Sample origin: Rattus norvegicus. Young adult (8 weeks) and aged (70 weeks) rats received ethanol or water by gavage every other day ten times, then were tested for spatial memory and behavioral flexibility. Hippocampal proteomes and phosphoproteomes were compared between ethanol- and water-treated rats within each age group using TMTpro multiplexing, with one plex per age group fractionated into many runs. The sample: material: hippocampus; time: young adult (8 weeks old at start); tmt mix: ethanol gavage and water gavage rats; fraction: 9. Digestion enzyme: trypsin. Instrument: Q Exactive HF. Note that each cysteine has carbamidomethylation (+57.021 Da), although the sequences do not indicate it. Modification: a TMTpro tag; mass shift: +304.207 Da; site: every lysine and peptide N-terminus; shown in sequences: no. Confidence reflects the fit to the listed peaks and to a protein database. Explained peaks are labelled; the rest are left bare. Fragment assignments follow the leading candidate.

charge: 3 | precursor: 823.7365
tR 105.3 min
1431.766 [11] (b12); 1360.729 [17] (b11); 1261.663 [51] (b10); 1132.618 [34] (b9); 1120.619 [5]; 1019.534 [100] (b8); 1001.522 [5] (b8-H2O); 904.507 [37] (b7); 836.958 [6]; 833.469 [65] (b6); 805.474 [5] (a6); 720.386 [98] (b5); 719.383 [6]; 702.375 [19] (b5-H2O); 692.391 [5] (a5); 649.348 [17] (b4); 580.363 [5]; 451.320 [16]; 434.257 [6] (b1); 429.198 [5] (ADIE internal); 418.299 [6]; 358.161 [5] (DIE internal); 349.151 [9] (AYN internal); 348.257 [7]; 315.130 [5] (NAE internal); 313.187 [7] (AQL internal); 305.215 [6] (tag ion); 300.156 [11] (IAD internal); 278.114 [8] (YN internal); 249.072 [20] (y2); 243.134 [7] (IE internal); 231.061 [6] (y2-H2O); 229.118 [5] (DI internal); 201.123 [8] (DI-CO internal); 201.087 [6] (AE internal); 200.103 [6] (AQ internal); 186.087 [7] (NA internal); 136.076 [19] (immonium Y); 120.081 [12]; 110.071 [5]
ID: EAGSAIADIEVAQLAYNAEDD (0.99)
Mods: only the fixed ones | Formula: C99[13C]7H166N24[15N]2O41 | Monoisotopic mass: 2468.1879 Da | Intensity explained: 90% | Source protein: Sorting nexin-16 (Snx16, P57769) | Taxon: Rattus norvegicus | Neutral mass: 2468.188 Da | Stretches of unproven order: A2-S4, Q13-E19